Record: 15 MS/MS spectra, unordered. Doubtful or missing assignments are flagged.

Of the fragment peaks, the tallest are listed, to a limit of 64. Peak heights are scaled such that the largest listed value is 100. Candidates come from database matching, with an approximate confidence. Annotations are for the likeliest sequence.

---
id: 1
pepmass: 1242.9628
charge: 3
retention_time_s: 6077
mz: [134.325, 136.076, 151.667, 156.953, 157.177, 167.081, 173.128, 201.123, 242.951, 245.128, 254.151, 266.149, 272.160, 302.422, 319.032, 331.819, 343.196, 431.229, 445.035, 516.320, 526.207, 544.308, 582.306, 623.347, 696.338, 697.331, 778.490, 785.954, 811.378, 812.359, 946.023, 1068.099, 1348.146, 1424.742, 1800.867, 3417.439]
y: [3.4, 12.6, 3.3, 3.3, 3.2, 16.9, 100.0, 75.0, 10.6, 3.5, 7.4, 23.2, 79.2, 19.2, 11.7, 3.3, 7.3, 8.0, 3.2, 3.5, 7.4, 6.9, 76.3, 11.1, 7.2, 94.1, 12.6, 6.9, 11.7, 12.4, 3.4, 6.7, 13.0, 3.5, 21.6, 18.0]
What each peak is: {"136.08": "imm Y", "173.13": "a2", "201.12": "b2", "245.13": "internal FP", "254.15": "b3-H2O", "272.16": "b3", "343.20": "b4", "431.23": "internal PSVF", "582.31": "y4", "697.33": "y5", "812.36": "y6"}
Proposed peptide: TVAAPSVFIFPPSDEQLKSGTASVVC[Carbamidomethyl]LLN[Deamidated]N[Deamidated]FYPR [low]

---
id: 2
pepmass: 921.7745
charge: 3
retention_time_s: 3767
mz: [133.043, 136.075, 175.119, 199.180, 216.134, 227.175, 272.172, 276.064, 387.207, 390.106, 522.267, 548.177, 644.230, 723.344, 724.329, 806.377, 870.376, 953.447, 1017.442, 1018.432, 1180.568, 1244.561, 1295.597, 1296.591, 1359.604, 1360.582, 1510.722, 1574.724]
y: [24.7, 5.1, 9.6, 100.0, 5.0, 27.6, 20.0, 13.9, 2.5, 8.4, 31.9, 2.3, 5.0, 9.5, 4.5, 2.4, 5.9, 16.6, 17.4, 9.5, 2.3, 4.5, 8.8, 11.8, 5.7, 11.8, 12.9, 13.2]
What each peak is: {"133.04": "imm C(cam)", "136.08": "imm Y", "175.12": "y1", "199.18": "a2", "216.13": "internal SK", "227.18": "b2", "272.17": "y2", "276.06": "internal C[Carbamidomethyl]D", "387.21": "b3", "390.11": "internal C[Carbamidomethyl]DN", "522.27": "y4", "723.34": "y6", "806.38": "y7-CH4SO", "870.38": "y7", "953.45": "y8-CH4SO", "1017.44": "y8", "1180.57": "y10-CH4SO", "1244.56": "y10", "1295.60": "y11-CH4SO", "1296.59": "y11-CH4SO isotope", "1359.60": "y11", "1510.72": "y13-CH4SO", "1574.72": "y13"}
Proposed peptide: IIC[Carbamidomethyl]DNTGITTVSKN[Deamidated]NIFM[Oxidation]SNSYPR at M+1 [medium]; IIC[Carbamidomethyl]DN[Deamidated]TGITTVSKN[Deamidated]NIFM[Oxidation]SNSYPR [very low]

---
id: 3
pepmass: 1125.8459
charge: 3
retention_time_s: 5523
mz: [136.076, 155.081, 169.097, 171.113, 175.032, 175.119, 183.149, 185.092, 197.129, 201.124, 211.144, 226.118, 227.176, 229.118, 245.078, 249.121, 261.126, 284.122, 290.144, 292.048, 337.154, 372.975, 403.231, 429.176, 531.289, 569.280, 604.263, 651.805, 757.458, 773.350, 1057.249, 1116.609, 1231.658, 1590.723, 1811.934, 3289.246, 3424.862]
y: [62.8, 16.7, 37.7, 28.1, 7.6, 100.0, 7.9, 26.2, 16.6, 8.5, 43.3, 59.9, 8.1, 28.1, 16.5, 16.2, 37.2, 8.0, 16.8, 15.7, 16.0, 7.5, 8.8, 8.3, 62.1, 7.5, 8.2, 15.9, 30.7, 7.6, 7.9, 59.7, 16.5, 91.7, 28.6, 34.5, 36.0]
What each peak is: {"136.08": "imm Y", "175.12": "y1", "290.14": "y2", "403.23": "y3", "531.29": "y4", "757.46": "y6", "1116.61": "y9", "1811.93": "y15"}
Proposed peptide: QTFSISSM[Oxidation]SEN[Deamidated]GYDPQQNLN[Deamidated]DLMLLQLDR [very low]; QTFSISSM[Oxidation]SEN[Deamidated]GYDPQQN[Deamidated]LNDLMLLQLDR [very low]; QTFSISSM[Oxidation]SEN[Deamidated]GYDPQQ[Deamidated]NLNDLMLLQLDR [very low]; QTFSISSM[Oxidation]SEN[Deamidated]GYDPQ[Deamidated]QNLNDLMLLQLDR [very low]

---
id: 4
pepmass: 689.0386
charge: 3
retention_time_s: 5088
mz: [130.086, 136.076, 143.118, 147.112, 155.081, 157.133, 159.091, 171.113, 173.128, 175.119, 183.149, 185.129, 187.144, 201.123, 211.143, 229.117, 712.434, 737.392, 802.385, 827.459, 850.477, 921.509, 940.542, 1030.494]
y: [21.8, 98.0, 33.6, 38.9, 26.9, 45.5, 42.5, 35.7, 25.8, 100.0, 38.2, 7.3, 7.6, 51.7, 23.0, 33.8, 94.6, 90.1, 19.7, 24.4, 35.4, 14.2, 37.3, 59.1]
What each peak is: {"136.08": "imm Y", "143.12": "internal GL-CO", "157.13": "internal LA-CO", "171.11": "internal GL", "173.13": "internal LS-CO", "175.12": "y1", "185.13": "internal LA", "201.12": "internal LS", "229.12": "internal LD", "737.39": "y6", "802.39": "b7", "850.48": "y7", "921.51": "y8", "1030.49": "b9"}
Proposed peptide: DC[Carbamidomethyl]RLSGLLDLALGKDYVR at M+1 [fairly high]

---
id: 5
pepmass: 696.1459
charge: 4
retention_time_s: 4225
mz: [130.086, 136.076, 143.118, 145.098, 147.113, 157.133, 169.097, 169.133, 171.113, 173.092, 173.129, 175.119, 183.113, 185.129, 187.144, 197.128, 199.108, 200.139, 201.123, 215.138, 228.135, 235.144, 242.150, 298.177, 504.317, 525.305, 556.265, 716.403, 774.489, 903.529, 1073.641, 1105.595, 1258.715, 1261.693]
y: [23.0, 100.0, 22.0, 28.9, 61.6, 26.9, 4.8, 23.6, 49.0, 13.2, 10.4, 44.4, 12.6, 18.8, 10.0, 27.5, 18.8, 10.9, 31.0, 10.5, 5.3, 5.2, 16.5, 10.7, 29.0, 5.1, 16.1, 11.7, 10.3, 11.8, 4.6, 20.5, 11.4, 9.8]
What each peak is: {"130.09": "y1-NH3", "147.11": "y1", "187.14": "y3++", "215.14": "a2", "504.32": "y4", "1105.60": "y9"}
Proposed peptide: IELPATVTGKPEPKITWTKADMILK at M+1 [low]

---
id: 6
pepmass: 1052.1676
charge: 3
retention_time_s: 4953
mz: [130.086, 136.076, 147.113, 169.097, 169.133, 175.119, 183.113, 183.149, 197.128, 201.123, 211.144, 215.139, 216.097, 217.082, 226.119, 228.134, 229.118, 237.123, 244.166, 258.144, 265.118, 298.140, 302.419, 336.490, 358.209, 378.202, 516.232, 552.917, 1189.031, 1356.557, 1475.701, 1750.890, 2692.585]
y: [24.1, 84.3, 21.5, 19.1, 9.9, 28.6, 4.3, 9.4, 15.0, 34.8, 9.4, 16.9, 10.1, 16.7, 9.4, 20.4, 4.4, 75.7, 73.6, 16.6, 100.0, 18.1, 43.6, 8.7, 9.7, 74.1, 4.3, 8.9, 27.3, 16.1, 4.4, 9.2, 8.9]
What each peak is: {"130.09": "y1-NH3", "136.08": "imm Y", "147.11": "y1", "183.11": "internal IS-H2O", "183.15": "internal IP-CO", "201.12": "internal IS", "211.14": "internal IP", "237.12": "y4++", "244.17": "y2", "265.12": "b2", "358.21": "y3", "378.20": "b3", "1356.56": "y11"}
Proposed peptide: TYLISSIPLQGAFN[Deamidated]YKYTAC[Carbamidomethyl]LC[Carbamidomethyl]DDNPK at M+1 [low]; TYLISSIPLQ[Deamidated]GAFN[Deamidated]YKYTAC[Carbamidomethyl]LC[Carbamidomethyl]DDNPK [very low]; TYLISSIPLQ[Deamidated]GAFNYKYTAC[Carbamidomethyl]LC[Carbamidomethyl]DDNPK at M+1 [very low]

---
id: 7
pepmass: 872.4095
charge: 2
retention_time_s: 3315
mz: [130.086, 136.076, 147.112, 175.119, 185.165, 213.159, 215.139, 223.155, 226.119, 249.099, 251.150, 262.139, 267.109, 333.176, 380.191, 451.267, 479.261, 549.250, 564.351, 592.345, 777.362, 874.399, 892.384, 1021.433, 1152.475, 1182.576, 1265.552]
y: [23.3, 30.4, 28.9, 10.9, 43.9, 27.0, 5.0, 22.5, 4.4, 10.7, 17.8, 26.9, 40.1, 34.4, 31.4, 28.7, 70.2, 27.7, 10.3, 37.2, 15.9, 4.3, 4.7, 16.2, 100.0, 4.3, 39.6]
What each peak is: {"130.09": "y1-NH3", "147.11": "y1", "185.17": "a2", "213.16": "b2", "223.16": "internal HI-CO", "249.10": "internal EH-H2O", "251.15": "internal HI", "262.14": "y2", "267.11": "internal EH", "333.18": "y3", "380.19": "internal IEH", "451.27": "a4", "479.26": "b4", "549.25": "y5", "564.35": "a5", "592.35": "b5", "777.36": "y7", "892.38": "y8", "1021.43": "y9", "1152.48": "y10", "1265.55": "y11"}
Proposed peptide: VIEHIMEDLDTN[Deamidated]ADK [high]
Precursor mass error: +0.7 ppm

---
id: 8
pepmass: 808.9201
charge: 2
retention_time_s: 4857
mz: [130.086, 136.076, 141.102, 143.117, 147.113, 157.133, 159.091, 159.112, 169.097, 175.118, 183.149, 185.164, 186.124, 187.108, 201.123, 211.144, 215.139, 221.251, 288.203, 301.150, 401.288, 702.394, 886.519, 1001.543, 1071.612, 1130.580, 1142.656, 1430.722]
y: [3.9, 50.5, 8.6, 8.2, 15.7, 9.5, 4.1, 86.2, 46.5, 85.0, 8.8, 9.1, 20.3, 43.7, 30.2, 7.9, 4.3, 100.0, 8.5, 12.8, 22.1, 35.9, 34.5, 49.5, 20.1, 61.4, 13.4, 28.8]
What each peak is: {"159.09": "imm W", "159.11": "a2", "169.10": "b2-H2O", "175.12": "y1", "186.12": "internal GK", "187.11": "b2", "288.20": "y2", "301.15": "internal N[Deamidated]GK", "401.29": "y3", "702.39": "y5", "886.52": "y7", "1001.54": "y8", "1130.58": "y9", "1430.72": "y12"}
Proposed peptide: SVN[Deamidated]GKEDAIWN[Deamidated]LLR [very low]

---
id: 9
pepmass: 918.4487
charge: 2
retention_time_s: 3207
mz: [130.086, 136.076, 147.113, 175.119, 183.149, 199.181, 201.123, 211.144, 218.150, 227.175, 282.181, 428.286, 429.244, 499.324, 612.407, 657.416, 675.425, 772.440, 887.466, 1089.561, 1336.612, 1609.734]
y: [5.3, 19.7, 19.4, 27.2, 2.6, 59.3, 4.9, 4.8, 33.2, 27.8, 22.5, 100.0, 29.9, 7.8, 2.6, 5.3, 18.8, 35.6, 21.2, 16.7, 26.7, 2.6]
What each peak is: {"130.09": "y1-NH3", "147.11": "y1", "183.15": "internal PL-CO", "199.18": "a2", "201.12": "y2-NH3", "211.14": "internal PL", "218.15": "y2", "227.18": "b2", "282.18": "internal LAP", "428.29": "y4", "499.32": "y5", "612.41": "y6", "772.44": "y7", "887.47": "y8", "1089.56": "y10", "1336.61": "y12", "1609.73": "y15"}
Proposed peptide: IISN[Deamidated]ASC[Carbamidomethyl]TTN[Deamidated]C[Carbamidomethyl]LAPLAK [fairly high]
Precursor mass error: +1.3 ppm

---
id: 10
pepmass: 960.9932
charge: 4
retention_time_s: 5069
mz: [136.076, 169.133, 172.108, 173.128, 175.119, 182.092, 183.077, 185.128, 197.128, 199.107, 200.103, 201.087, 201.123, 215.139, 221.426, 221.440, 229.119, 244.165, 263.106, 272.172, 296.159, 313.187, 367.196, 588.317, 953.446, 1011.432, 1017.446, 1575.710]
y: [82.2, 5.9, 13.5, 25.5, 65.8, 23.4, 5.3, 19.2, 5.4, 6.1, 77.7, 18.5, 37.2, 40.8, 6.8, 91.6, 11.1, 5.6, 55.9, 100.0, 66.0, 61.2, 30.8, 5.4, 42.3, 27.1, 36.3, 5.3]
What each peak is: {"136.08": "imm Y", "172.11": "a2", "173.13": "internal IS-CO", "175.12": "y1", "182.09": "b2-H2O", "183.08": "b2-NH3", "185.13": "internal AL", "197.13": "internal IT-H2O", "200.10": "b2", "201.12": "internal IS", "215.14": "internal IT", "272.17": "y2", "296.16": "b3-NH3", "313.19": "b3", "367.20": "b4-NH3", "953.45": "y8-CH4SO", "1017.45": "y8"}
Proposed peptide: QALAQISLPRIIC[Carbamidomethyl]DNTGITTVSKN[Deamidated]NIFM[Oxidation]SNSYPR at M+1 [very low]; QALAQISLPRIIC[Carbamidomethyl]DN[Deamidated]TGITTVSKNNIFM[Oxidation]SNSYPR at M+1 [very low]; QALAQISLPRIIC[Carbamidomethyl]DNTGITTVSKNNIFM[Oxidation]SNSYPR at M+2 [very low]; QALAQISLPRIIC[Carbamidomethyl]DNTGITTVSKNN[Deamidated]IFM[Oxidation]SNSYPR at M+1 [very low]

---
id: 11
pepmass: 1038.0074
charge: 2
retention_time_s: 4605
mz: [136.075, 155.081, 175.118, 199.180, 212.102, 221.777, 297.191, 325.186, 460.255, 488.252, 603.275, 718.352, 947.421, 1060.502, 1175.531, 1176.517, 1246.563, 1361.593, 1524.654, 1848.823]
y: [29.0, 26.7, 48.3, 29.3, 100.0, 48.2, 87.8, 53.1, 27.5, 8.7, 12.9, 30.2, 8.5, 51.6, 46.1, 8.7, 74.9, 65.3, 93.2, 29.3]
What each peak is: {"136.08": "imm Y", "155.08": "internal PG", "175.12": "y1", "199.18": "a2", "212.10": "internal PGG", "325.19": "internal IPGG", "488.25": "internal PGGIY", "603.28": "internal PGGIYD", "718.35": "y5", "947.42": "y7", "1060.50": "y8", "1175.53": "y9", "1246.56": "y10", "1361.59": "y11", "1524.65": "y12", "1848.82": "y16"}
Proposed peptide: IIPGGIYDADLNDEWVQ[Deamidated]R [fairly high]
Precursor mass error: -0.2 ppm

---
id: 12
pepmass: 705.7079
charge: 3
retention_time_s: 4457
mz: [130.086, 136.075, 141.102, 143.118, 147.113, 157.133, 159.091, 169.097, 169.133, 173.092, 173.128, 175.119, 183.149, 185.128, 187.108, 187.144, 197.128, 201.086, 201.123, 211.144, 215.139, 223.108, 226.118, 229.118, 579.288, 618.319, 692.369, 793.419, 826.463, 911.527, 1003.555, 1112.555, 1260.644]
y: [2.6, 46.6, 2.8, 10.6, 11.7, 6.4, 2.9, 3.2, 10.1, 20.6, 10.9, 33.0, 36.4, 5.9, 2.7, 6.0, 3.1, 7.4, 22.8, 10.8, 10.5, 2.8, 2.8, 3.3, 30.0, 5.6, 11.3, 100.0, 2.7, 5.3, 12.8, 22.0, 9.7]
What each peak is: {"173.09": "a2", "175.12": "y1", "183.15": "internal PI-CO", "187.14": "internal IT-CO", "197.13": "internal IT-H2O", "201.09": "b2", "201.12": "internal IN[Deamidated]-CO", "211.14": "internal PI", "215.14": "internal IT", "229.12": "internal IN[Deamidated]", "579.29": "y4", "692.37": "y5", "793.42": "y6", "826.46": "b8", "1003.56": "y8", "1112.56": "b11"}
Proposed peptide: AEN[Deamidated]GKLVIN[Deamidated]GNPITIFQER [medium]; AEN[Deamidated]GKLVINGN[Deamidated]PITIFQER [very low]

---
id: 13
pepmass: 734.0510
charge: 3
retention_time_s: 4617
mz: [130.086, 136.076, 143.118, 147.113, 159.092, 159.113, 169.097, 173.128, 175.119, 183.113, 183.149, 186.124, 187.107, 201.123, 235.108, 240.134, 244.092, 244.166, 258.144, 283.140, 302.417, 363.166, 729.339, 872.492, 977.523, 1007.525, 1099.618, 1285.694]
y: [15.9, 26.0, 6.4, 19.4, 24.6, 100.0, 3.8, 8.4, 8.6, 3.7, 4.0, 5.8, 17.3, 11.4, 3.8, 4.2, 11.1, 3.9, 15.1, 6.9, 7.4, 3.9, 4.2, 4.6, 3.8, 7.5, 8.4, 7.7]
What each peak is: {"130.09": "y1-NH3", "147.11": "y1", "159.09": "imm W", "159.11": "a2", "169.10": "b2-H2O", "186.12": "internal GK", "187.11": "b2", "258.14": "y2-H2O", "872.49": "y7", "1007.53": "y17++", "1099.62": "y9", "1285.69": "y10"}
Proposed peptide: SVN[Deamidated]GKEDAIWNLLRQAQEK [fairly high]
Precursor mass error: +1.3 ppm

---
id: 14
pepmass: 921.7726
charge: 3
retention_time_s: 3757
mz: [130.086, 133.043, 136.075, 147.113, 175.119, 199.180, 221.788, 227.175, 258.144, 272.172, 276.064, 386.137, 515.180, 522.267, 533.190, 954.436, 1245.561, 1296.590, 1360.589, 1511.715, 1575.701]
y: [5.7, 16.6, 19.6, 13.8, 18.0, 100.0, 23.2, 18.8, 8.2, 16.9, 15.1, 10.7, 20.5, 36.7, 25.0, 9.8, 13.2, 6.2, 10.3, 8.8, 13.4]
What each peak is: {"133.04": "imm C(cam)", "136.08": "imm Y", "175.12": "y1", "199.18": "a2", "227.18": "b2", "272.17": "y2", "276.06": "internal C[Carbamidomethyl]D", "522.27": "y4", "954.44": "y8-CH4SO", "1245.56": "y10", "1296.59": "y11-CH4SO", "1360.59": "y11", "1511.72": "y13-CH4SO", "1575.70": "y13"}
Proposed peptide: IIC[Carbamidomethyl]DNTGITTVSKN[Deamidated]NIFM[Oxidation]SN[Deamidated]SYPR [medium]; IIC[Carbamidomethyl]DNTGITTVSKN[Deamidated]N[Deamidated]IFM[Oxidation]SNSYPR [very low]; IIC[Carbamidomethyl]DNTGITTVSKNN[Deamidated]IFM[Oxidation]SN[Deamidated]SYPR [very low]

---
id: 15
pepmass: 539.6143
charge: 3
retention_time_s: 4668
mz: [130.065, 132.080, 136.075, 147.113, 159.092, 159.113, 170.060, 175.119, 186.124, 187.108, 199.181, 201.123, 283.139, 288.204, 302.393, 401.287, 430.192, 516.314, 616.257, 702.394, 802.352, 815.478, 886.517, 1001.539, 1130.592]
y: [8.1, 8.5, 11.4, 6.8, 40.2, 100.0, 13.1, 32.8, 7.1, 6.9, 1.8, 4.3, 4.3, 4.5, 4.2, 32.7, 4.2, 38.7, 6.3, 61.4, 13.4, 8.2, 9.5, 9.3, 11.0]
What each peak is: {"159.09": "imm W", "159.11": "a2", "175.12": "y1", "186.12": "internal GK", "187.11": "b2", "288.20": "y2", "401.29": "y3", "430.19": "internal N[Deamidated]GKE", "516.31": "y4", "702.39": "y5", "802.35": "b8", "815.48": "y6", "886.52": "y7", "1001.54": "y8", "1130.59": "y9"}
Proposed peptide: SVN[Deamidated]GKEDAIWN[Deamidated]LLR [fairly high]
Precursor mass error: +0.3 ppm

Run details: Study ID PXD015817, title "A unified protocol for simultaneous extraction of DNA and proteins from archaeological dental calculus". In terms of species, the sample is from Homo sapiens. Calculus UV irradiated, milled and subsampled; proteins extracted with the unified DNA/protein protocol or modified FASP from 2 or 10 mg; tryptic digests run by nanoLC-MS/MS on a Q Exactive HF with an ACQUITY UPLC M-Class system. Proteins were proteolysed with trypsin.